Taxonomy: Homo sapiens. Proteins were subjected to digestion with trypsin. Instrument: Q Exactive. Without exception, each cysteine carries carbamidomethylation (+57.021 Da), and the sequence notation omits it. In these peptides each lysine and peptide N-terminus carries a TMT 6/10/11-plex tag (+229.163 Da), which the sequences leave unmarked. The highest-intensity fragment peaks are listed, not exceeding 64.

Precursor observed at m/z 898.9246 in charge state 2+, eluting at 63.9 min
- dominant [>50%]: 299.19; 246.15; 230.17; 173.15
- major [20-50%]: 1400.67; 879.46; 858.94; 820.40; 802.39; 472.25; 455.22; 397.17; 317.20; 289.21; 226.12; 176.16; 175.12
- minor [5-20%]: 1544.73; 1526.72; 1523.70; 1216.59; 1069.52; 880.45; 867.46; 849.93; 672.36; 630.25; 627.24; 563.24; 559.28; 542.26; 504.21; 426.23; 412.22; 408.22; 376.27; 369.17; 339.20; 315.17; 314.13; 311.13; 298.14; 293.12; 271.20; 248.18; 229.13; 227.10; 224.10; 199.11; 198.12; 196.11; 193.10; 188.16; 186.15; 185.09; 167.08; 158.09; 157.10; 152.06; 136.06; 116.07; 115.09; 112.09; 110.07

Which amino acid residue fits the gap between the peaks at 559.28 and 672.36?
That is a gap of 113.08, so it matches leucine or isoleucine (L/I) (residue mass 113.08).

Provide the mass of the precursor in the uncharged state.
The neutral mass is 1795.835 Da, from (m/z − 1.00728) × 2.

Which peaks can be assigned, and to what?
175.12  y(1)
246.15  y(2)
472.25  y(4)
559.28  y(5)
672.36  y(6)
1069.52  y(10)
1216.59  y(11)
1400.67  y(13)
397.17  b(1)
158.09  y(1)-17
229.13  y(2)-17
455.22  y(4)-17
542.26  y(5)-17
879.46  y(8)-18
880.45  y(8)-17
563.24  b(3)-18
802.39  b(6)-98
369.17  a(1)
849.93  parent-98^2
298.14  internal-PEA
314.13  internal-SPE
339.20  internal-PQL
426.23  internal-PQLS
504.21  internal-PSFGD
112.09  immonium R-17
230.17  tag ion

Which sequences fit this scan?
S[Phospho]PSFGDPQLSPEAR
Estimated probability: 99%

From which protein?
Supervillin (SVIL, O95425), residues 261 to 274.

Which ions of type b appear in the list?
b1.

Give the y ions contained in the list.
y1, y2, y4, y5, y6, y10, y11 and y13.